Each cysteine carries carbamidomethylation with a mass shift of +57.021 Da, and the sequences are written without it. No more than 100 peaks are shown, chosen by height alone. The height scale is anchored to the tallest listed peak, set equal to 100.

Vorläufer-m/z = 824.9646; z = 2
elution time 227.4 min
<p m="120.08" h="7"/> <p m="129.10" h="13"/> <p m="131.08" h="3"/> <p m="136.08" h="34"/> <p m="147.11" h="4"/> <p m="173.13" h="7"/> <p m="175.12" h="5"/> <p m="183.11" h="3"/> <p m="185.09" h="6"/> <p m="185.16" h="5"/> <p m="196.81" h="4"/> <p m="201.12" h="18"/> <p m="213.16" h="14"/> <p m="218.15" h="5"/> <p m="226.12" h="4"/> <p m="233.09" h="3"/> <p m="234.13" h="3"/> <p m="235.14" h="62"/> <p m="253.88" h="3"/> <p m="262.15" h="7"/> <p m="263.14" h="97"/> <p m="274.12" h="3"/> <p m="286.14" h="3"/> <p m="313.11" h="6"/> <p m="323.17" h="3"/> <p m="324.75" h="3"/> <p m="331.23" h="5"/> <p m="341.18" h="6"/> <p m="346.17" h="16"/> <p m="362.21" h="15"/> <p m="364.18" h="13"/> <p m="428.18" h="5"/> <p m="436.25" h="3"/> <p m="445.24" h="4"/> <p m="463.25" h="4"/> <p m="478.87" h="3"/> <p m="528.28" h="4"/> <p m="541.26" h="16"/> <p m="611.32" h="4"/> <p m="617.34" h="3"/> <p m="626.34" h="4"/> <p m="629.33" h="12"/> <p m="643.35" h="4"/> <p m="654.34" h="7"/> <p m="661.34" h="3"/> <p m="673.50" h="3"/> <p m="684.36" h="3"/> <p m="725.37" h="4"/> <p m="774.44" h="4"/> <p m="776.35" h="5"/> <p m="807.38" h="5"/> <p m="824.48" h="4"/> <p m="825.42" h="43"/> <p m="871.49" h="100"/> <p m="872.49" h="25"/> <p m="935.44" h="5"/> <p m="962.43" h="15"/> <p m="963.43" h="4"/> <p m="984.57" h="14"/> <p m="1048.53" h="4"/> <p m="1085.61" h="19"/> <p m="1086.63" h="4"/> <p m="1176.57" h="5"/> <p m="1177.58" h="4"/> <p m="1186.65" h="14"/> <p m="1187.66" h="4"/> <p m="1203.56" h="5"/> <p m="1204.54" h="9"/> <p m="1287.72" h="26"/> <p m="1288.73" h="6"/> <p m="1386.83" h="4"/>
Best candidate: VYVTTTLPSENILAK
ID confidence: 0.99
Other candidates: none close
Formula: C75H125N17O24; Calculated monoisotopic mass: 1647.9083 Da; Precursor mass error: +3.8 ppm; Bonds covered: 10 of 14; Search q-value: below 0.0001; Protein match: Copper transport protein ATOX1 (TRIADDRAFT_30441, B3S6Y9); Residues: 53-67; Neutral mass: 1647.915 Da; Stretches of unproven order: V1-Y2, S9-I12
Peak annotations: 129.10 [y1-H2O], 136.08 [immonium Y], 147.11 [y1], 185.09 [int PS], 201.12 [y2-NH3], 218.15 [y2], 235.14 [a2], 263.14 [b2], 331.23 [y3], 346.17 [int YVT-H2O], 362.21 [b3], 364.18 [int YVT], 428.18 [int PSEN], 436.25 [y8^2], 445.24 [b4-H2O], 463.25 [b4], 541.26 [int PSENI], 654.34 [int PSENIL], 774.44 [y7], 871.49 [y8], 872.49 [y8 13C], 984.57 [y9], 1085.61 [y10], 1186.65 [y11], 1187.66 [y11 13C], 1287.72 [y12], 1288.73 [y12 13C]

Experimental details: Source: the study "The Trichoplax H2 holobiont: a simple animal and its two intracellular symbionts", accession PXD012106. The sample under study is from Trichoplax sp. H2. The sample: material: whole animals. Peptides were generated by digestion with trypsin. Peptides were fragmented with HCD and the spectra were recorded on Q Exactive.